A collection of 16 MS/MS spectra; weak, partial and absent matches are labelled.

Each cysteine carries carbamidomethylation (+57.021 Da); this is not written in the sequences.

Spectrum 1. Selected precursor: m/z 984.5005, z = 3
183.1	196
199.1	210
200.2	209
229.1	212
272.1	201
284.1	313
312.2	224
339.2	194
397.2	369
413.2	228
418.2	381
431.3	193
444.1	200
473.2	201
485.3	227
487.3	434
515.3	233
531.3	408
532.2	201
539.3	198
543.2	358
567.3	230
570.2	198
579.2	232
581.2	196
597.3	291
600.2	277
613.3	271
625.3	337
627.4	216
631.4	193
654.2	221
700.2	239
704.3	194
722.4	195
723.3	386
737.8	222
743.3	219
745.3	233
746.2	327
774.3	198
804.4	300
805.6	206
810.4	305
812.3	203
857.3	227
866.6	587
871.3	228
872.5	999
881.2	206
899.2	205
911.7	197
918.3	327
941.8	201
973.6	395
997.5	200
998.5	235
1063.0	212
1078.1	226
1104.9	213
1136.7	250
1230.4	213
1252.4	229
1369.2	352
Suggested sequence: QVEQVNEAMSITGGATAQYTPMLLGITK (good)
Modified residues: none
Mass error: +0.6 ppm
Intensity explained: 31%
Bond coverage: 10 of 27
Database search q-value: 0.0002
Taxon: Trichodesmium erythraeum
Peak annotations:
- 339.2: b3-H2O+
- 418.2: y4+
- 485.3: b4+
- 487.3: y9++
- 515.3: b9++
- 531.3: y5+
- 567.3: b5-NH3+
- 627.4: y6-NH3+
- 723.3: b14++
- 810.4: b7-NH3+
- 872.5: y8+
- 918.3: y18++
- 973.6: y9+
- 1063.0: y21++
- 1136.7: y10+

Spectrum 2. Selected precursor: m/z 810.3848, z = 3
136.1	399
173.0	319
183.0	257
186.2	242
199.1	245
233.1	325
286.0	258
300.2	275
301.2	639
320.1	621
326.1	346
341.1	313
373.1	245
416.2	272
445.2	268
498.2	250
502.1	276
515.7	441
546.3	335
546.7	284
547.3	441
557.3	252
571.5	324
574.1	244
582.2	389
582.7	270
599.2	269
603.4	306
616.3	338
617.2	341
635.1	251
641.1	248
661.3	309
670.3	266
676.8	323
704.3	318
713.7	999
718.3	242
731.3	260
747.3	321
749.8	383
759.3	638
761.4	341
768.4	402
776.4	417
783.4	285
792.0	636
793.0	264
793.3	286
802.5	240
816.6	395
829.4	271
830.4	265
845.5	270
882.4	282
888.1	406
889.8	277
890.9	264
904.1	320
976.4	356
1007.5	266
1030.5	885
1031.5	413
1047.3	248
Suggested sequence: KPM[Oxidation]VEAAM[Oxidation]NSMEAYLTTIDPGK (fair); else KPMVEAAM[Oxidation]NSM[Oxidation]EAYLTTIDPGK (speculative); else KPM[Oxidation]VEAAMNSM[Oxidation]EAYLTTIDPGK (speculative)
Too few site-determining ions to place the modification firmly.
Taxon: Trichodesmium erythraeum
Peak annotations (best match):
- 136.1: immonium Y
- 186.2: y2-H2O+
- 301.2: y3+
- 373.1: b3+
- 416.2: y4+
- 546.3: b10++
- 670.3: y12++
- 676.8: b12++
- 713.7: y13++
- 731.3: y7+
- 793.3: b14++
- 1007.5: y9+ or b18++

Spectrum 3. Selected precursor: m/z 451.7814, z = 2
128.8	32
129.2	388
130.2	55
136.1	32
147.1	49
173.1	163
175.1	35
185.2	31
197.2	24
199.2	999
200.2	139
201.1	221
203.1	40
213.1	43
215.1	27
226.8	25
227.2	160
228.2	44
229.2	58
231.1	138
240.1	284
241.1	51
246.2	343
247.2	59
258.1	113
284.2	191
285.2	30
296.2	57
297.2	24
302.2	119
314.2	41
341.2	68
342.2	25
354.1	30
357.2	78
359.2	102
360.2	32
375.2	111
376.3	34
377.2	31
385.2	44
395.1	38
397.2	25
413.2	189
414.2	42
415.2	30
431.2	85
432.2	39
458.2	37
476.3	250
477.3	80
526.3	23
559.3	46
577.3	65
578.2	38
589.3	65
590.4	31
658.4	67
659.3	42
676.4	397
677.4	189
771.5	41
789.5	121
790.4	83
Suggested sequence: IISITEKV (firm)
Modified residues: none
Mass error: -0.2 ppm
Intensity explained: 48%
Bond coverage: 6 of 7
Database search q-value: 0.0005
Taxon: Trichodesmium erythraeum
Peak annotations:
- 199.2: a2+
- 227.2: b2+
- 229.2: y2-NH3+
- 246.2: y2+
- 296.2: b3-H2O+
- 314.2: b3+
- 357.2: y3-H2O+
- 375.2: y3+
- 376.3: y3+ iso1
- 458.2: y4-H2O+
- 476.3: y4+
- 477.3: y4+ iso1
- 589.3: y5+
- 590.4: y5+ iso1
- 658.4: y6-H2O+
- 676.4: y6+
- 677.4: y6+ iso1
- 771.5: y7-H2O+
- 789.5: y7+

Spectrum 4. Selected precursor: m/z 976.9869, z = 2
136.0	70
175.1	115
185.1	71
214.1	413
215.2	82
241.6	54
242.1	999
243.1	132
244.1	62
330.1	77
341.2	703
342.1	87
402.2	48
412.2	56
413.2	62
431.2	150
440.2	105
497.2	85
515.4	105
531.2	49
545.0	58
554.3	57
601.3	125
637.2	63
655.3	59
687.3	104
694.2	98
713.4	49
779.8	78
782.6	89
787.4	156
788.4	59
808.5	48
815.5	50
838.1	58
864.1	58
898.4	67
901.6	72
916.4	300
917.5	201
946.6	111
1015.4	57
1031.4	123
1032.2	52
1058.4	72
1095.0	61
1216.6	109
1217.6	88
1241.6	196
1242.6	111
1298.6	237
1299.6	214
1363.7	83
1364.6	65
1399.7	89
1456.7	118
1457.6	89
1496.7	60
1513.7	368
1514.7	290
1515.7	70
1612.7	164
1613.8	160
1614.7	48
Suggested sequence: LEPSYFSNNTIGDLINR (good)
Modified residues: none
Mass error: -2.4 ppm
Intensity explained: 14%
Bond coverage: 9 of 16
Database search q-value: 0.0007
Taxon: Trichodesmium erythraeum
Peak annotations:
- 136.0: immonium Y
- 175.1: y1+
- 243.1: b2+
- 402.2: y3+
- 515.4: y4+
- 687.3: y6+
- 901.6: y8+
- 1216.6: y11+
- 1217.6: y11+ iso1
- 1363.7: y12+
- 1364.6: y12+ iso1
- 1613.8: y14+
- 1614.7: y14+ iso1

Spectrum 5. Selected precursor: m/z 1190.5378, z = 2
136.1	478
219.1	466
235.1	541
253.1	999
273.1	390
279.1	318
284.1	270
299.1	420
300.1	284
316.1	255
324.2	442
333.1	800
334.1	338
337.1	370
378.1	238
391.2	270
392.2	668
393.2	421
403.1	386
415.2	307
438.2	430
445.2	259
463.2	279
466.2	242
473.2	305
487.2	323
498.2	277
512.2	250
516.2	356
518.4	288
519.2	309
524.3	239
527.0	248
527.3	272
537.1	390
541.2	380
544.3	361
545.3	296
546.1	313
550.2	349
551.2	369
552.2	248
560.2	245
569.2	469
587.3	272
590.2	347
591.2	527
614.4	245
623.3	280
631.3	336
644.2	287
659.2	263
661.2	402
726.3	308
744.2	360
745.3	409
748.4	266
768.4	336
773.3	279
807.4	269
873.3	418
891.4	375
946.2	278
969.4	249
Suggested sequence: DMSGQAATELTAYLDYVINAM[Oxidation]S (good)
Modified residues: oxidation on M21
Mass error: +0.0 ppm
Intensity explained: 28%
Bond coverage: 9 of 21
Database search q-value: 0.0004
Taxon: Trichodesmium erythraeum
Peak annotations:
- 136.1: immonium Y
- 219.1: a2+
- 253.1: y2+
- 316.1: b3-H2O+
- 324.2: y3+
- 391.2: b4+
- 438.2: y4+
- 519.2: b5+
- 551.2: y5+
- 590.2: b6+
- 644.2: b7-NH3+
- 661.2: b7+
- 745.3: b8-NH3+
- 873.3: b9-H2O+
- 891.4: b9+

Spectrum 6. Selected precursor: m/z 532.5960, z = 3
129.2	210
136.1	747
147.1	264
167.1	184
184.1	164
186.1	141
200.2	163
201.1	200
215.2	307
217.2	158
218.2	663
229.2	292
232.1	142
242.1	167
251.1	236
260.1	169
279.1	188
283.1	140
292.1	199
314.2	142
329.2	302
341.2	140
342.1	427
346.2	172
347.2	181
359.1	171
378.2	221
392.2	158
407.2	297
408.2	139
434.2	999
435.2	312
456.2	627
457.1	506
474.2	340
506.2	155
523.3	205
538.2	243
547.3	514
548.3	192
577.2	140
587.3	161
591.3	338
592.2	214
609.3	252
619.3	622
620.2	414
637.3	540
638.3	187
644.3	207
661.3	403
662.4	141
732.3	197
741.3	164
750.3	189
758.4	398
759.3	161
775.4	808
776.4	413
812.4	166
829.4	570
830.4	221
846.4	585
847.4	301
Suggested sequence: QMVDYLANNLSEAK (firm)
Modified residues: none
Mass error: +0.0 ppm
Intensity explained: 59%
Bond coverage: 12 of 13
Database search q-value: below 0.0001
Taxon: Trichodesmium erythraeum
Peak annotations:
- 136.1: immonium Y
- 147.1: y1+
- 201.1: y2-NH3+
- 218.2: y2+
- 232.1: a2+
- 242.1: b2-H2O+
- 260.1: b2+
- 341.2: b3-H2O+
- 342.1: b3-NH3+
- 347.2: y3+
- 359.1: b3+
- 434.2: y4+
- 435.2: y4+ iso1
- 456.2: b4-H2O+
- 474.2: b4+
- 547.3: y5+
- 548.3: y5+ iso1
- 609.3: a5+
- 619.3: y11++ or b5-H2O+
- 637.3: b5+
- 638.3: b5+ iso1
- 644.3: y6-NH3+
- 661.3: y6+
- 662.4: y6+ iso1
- 732.3: b6-H2O+
- 750.3: b6+
- 775.4: y7+
- 776.4: y7+ iso1
- 846.4: y8+
- 847.4: y8+ iso1

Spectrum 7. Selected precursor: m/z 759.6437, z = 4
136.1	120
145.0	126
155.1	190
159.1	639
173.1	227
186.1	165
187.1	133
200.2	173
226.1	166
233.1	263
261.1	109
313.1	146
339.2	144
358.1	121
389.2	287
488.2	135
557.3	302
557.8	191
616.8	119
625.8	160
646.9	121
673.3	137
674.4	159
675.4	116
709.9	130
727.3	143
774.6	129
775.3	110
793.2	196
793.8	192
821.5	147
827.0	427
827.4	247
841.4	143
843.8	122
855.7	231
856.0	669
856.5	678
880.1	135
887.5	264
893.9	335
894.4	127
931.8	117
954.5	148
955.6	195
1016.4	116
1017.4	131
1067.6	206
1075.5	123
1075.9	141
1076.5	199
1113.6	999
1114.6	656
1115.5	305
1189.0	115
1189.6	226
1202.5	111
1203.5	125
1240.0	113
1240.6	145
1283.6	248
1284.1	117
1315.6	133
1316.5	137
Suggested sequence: ATANLSTGGIAVDRTDEIHPENVWLLSR (good)
Modified residues: none
Mass error: -0.5 ppm
Intensity explained: 49%
Bond coverage: 13 of 27
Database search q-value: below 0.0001
Taxon: Trichodesmium erythraeum
Peak annotations:
- 145.0: a2+
- 155.1: b2-H2O+
- 159.1: immonium W
- 173.1: b2+
- 226.1: b3-H2O+
- 358.1: b4+
- 488.2: y4+
- 557.3: y9++
- 625.8: y10++
- 674.4: y5+
- 793.2: y21+++
- 827.0: y22+++
- 856.0: y23+++
- 887.5: y7+
- 893.9: b18++ or y24+++
- 931.8: y25+++
- 1016.4: y8+
- 1075.9: y18++
- 1113.6: y9+
- 1114.6: y9+ iso1
- 1189.6: y21++
- 1240.0: y22++
- 1283.6: y23++

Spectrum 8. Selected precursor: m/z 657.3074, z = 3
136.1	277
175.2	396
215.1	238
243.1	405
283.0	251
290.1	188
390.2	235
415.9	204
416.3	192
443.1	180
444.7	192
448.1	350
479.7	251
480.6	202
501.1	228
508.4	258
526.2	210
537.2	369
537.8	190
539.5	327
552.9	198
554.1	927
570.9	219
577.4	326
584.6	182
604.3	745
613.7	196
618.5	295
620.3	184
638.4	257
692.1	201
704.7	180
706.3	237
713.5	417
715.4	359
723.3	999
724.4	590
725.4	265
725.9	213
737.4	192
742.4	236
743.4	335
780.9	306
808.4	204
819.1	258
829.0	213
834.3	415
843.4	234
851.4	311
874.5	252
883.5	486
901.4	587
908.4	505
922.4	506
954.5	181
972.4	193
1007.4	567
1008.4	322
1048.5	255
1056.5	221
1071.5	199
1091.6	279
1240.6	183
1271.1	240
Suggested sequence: ETNRLESAM[Oxidation]AQGFESQR (firm)
Modified residues: oxidation on M9
Mass error: +2.2 ppm
Intensity explained: 29%
Bond coverage: 9 of 16
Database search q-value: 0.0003
Taxon: Trichodesmium erythraeum
Peak annotations:
- 175.2: y1+
- 390.2: y3+
- 415.9: b7++
- 570.9: y10++
- 706.3: y6-NH3+
- 715.4: a6+
- 723.3: y6+
- 724.4: y6+ iso1
- 743.4: b6+
- 834.3: b15++
- 851.4: y7+
- 901.4: b8+
- 922.4: y8+
- 1048.5: b9+

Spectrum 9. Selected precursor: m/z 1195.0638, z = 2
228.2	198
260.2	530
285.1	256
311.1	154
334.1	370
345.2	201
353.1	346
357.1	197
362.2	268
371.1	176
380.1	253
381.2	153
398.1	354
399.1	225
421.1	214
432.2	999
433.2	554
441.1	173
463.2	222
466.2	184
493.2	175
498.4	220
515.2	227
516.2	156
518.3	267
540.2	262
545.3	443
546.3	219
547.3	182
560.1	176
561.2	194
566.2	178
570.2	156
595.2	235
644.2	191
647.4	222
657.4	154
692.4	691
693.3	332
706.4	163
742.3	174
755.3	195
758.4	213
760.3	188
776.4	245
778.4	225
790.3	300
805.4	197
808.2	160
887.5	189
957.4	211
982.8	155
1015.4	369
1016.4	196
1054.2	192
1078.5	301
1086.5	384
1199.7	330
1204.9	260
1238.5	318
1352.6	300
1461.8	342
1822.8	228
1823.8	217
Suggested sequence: LNSTYSELENCGSEIFIGDLK (good)
Modified residues: only the fixed ones
Mass error: -1.0 ppm
Intensity explained: 32%
Bond coverage: 9 of 20
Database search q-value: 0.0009
Taxon: Trichodesmium erythraeum
Peak annotations:
- 228.2: b2+
- 260.2: y2+
- 357.1: y3-H2O+
- 398.1: b4-H2O+
- 432.2: y4+
- 545.3: y5+
- 561.2: b5-H2O+
- 692.4: y6+
- 693.3: y6+ iso1
- 778.4: b7-NH3+
- 805.4: y7+
- 1078.5: y10+
- 1238.5: y11+
- 1352.6: y12+

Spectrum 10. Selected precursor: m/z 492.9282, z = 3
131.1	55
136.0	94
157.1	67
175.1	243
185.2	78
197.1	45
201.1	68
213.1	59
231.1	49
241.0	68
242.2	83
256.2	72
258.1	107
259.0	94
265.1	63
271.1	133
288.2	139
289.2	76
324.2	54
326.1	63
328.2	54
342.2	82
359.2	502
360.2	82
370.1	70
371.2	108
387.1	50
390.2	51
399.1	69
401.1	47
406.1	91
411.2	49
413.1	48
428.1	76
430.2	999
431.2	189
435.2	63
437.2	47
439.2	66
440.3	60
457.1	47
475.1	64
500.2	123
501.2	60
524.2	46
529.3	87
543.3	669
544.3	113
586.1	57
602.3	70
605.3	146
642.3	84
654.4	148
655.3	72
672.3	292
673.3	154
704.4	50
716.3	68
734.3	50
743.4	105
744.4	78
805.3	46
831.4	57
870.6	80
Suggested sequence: LQEEFSAELAALR (firm)
Modified residues: none
Mass error: +0.5 ppm
Intensity explained: 60%
Bond coverage: 10 of 12
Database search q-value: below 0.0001
Taxon: Trichodesmium erythraeum
Peak annotations:
- 175.1: y1+
- 242.2: b2+
- 271.1: y2-NH3+
- 288.2: y2+
- 342.2: y3-NH3+
- 359.2: y3+
- 360.2: y3+ iso1
- 371.2: b3+
- 430.2: y4+
- 431.2: y4+ iso1
- 500.2: b4+
- 524.2: b9++
- 543.3: y5+
- 544.3: y5+ iso1
- 654.4: y6-H2O+
- 672.3: y6+
- 673.3: y6+ iso1
- 716.3: b6-H2O+
- 734.3: b6+
- 743.4: y7+
- 805.3: b7+

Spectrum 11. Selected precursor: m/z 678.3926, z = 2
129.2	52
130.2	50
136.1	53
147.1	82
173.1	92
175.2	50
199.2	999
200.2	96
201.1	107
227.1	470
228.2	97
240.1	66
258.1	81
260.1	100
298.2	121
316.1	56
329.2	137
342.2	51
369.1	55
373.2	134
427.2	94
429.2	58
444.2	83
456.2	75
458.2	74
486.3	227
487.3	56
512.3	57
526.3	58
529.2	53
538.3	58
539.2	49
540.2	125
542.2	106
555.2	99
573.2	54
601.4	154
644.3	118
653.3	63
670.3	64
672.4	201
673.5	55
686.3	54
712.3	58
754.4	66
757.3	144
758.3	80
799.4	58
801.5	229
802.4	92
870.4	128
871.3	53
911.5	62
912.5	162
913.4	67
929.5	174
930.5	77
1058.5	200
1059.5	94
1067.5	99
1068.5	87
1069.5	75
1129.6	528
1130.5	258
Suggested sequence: LIAEQEADLLLK (firm)
Modified residues: none
Mass error: -0.1 ppm
Intensity explained: 65%
Bond coverage: 10 of 11
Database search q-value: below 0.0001
Taxon: Trichodesmium erythraeum
Peak annotations:
- 147.1: y1+
- 199.2: a2+
- 227.1: b2+
- 260.1: y2+
- 298.2: b3+
- 373.2: y3+
- 427.2: b4+
- 456.2: y8-H2O++
- 486.3: y4+
- 487.3: y4+ iso1
- 538.3: b5-NH3+
- 555.2: b5+
- 601.4: y5+
- 672.4: y6+
- 673.5: y6+ iso1
- 801.5: y7+
- 802.4: y7+ iso1
- 870.4: b8+
- 871.3: b8+ iso1
- 911.5: y8-H2O+
- 912.5: y8-NH3+
- 913.4: y8-NH3+ iso1
- 929.5: y8+
- 930.5: y8+ iso1
- 1058.5: y9+
- 1059.5: y9+ iso1
- 1129.6: y10+
- 1130.5: y10+ iso1

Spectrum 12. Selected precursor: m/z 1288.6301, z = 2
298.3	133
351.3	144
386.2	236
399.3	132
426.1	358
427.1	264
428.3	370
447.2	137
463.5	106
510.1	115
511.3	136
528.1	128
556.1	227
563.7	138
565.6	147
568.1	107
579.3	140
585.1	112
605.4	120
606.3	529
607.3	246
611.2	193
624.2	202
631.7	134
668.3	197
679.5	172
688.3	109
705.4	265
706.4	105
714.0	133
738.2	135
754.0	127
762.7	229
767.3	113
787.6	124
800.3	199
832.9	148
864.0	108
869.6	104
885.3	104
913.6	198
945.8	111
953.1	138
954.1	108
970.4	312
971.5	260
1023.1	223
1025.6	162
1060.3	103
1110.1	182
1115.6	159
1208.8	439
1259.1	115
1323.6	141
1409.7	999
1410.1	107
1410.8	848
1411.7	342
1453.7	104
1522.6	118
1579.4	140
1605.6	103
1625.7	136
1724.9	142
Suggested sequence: [Gln->pyro-Glu]-QEGQPTVETTIPNLDKQEAQPNR (firm)
Modified residues: cyclisation to pyroglutamate on the N-terminus
Mass error: -2.2 ppm
Intensity explained: 27%
Bond coverage: 7 of 22
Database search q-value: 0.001
Taxon: Trichodesmium erythraeum
Peak annotations:
- 386.2: y3+
- 426.1: b4+
- 585.1: y5+
- 606.3: b6-H2O+
- 607.3: b6-H2O+ iso1
- 624.2: b6+
- 705.4: b7-H2O+ or y12++
- 970.4: y8+
- 1409.7: y12+
- 1724.9: y15+

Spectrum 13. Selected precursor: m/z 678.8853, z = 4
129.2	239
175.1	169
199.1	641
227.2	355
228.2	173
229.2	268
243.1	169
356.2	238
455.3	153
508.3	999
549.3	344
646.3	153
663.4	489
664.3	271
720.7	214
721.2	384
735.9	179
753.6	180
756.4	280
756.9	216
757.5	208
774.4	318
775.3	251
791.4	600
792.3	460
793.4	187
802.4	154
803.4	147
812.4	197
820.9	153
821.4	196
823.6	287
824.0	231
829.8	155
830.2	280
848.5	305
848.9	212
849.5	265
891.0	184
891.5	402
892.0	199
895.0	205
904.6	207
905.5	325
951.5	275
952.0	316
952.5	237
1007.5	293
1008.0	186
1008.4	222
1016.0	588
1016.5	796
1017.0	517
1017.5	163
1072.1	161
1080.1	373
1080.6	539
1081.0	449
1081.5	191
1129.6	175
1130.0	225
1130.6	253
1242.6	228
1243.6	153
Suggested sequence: LLEVVKENFELRPAGIIQNFNLR (firm)
Modified residues: none
Mass error: -0.1 ppm
Intensity explained: 42%
Bond coverage: 16 of 22
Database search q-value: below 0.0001
Taxon: Trichodesmium erythraeum
Peak annotations:
- 175.1: y1+
- 199.1: a2+
- 227.2: b2+
- 356.2: b3+
- 455.3: b4+
- 549.3: y4+
- 646.3: y5-NH3+
- 663.4: y5+
- 664.3: y5+ iso1
- 720.7: y18+++
- 735.9: b12++
- 753.6: y19+++
- 756.4: y13++
- 791.4: y6+
- 821.4: y14++
- 829.8: y21+++
- 848.5: b15++
- 895.0: y15++
- 904.6: y7+
- 905.5: b16++
- 952.0: y16++
- 1016.5: y17++
- 1080.6: y18++
- 1130.0: y19++
- 1242.6: y11+

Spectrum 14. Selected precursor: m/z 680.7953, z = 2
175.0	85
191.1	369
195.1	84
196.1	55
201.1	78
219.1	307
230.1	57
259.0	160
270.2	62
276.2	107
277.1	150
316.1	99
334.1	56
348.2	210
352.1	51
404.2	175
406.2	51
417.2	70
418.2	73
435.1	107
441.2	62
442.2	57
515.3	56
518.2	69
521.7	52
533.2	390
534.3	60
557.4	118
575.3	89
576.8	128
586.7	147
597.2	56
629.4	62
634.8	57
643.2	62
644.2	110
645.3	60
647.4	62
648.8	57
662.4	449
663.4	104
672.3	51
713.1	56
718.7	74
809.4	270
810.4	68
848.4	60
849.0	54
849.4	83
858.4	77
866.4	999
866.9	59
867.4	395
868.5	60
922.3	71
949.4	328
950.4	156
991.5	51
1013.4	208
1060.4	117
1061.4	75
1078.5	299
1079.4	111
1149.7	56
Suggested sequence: FAEM[Oxidation]GFEEQTR (firm)
Modified residues: oxidation on M4
Mass error: -0.3 ppm
Intensity explained: 48%
Bond coverage: 9 of 10
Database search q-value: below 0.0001
Taxon: Trichodesmium erythraeum
Peak annotations:
- 175.0: y1+
- 191.1: a2+
- 201.1: b2-H2O+
- 219.1: b2+
- 276.2: y2+
- 348.2: b3+
- 404.2: y3+
- 515.3: y4-H2O+
- 533.2: y4+
- 644.2: y5-H2O+
- 662.4: y5+
- 663.4: y5+ iso1
- 809.4: y6+
- 848.4: y7-H2O+
- 849.4: y7-NH3+
- 866.4: y7+
- 1013.4: y8+

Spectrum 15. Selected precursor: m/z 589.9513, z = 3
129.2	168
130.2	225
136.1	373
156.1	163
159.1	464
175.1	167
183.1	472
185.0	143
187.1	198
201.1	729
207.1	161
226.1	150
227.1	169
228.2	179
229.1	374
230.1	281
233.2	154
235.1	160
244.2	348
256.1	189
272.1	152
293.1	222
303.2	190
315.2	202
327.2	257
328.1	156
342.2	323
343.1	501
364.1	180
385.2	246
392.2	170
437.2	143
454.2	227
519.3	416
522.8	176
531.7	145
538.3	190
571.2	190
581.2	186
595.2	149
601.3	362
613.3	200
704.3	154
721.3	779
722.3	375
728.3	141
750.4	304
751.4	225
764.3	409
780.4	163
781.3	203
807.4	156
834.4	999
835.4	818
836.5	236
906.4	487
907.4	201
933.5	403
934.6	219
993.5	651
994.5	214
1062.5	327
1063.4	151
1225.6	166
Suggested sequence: EVNEAYEVLSDSEKR (firm)
Modified residues: none
Mass error: -0.1 ppm
Intensity explained: 40%
Bond coverage: 10 of 14
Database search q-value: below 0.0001
Taxon: Trichodesmium erythraeum
Peak annotations:
- 136.1: immonium Y
- 175.1: y1+
- 201.1: a2+
- 229.1: b2+
- 303.2: y2+
- 315.2: a3+
- 343.1: b3+
- 454.2: b4-H2O+
- 519.3: y4+
- 522.8: y9-H2O++
- 531.7: y9++
- 613.3: y10++
- 704.3: y6-NH3+ or y12-H2O++
- 721.3: y6+
- 722.3: y6+ iso1
- 834.4: y7+
- 933.5: y8+
- 934.6: y8+ iso1
- 1062.5: y9+
- 1063.4: y9+ iso1
- 1225.6: y10+

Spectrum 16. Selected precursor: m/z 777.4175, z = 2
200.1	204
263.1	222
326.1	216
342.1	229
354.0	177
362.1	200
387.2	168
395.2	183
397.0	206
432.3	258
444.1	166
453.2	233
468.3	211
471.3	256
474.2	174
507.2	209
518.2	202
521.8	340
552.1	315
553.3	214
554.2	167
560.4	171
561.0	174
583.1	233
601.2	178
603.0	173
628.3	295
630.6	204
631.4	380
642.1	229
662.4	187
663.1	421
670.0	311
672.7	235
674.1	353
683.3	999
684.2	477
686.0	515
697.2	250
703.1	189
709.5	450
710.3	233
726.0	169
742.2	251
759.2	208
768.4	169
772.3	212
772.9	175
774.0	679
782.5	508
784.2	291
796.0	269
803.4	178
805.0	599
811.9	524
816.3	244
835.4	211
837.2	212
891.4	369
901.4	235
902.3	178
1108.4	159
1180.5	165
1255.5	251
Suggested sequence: NLAPEKVEEIAQGR (tentative)
Peak annotations:
- 200.1: a2+
- 342.1: y3-H2O+
- 507.2: b5-H2O+
- 628.3: y11++
- 768.4: p-H2O++
- 901.4: y8+
- 1255.5: y11+

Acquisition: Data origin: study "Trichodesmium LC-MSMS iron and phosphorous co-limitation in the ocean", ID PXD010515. Material from Trichodesmium erythraeum IMS101 was analysed. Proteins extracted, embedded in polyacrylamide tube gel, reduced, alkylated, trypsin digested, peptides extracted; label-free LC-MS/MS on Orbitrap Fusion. Sample details: strain: IMS101. The peptides result from digestion with trypsin. Note that the instrument was Orbitrap Fusion. Fragments were measured at unit resolution, so match them within 0.5 m/z.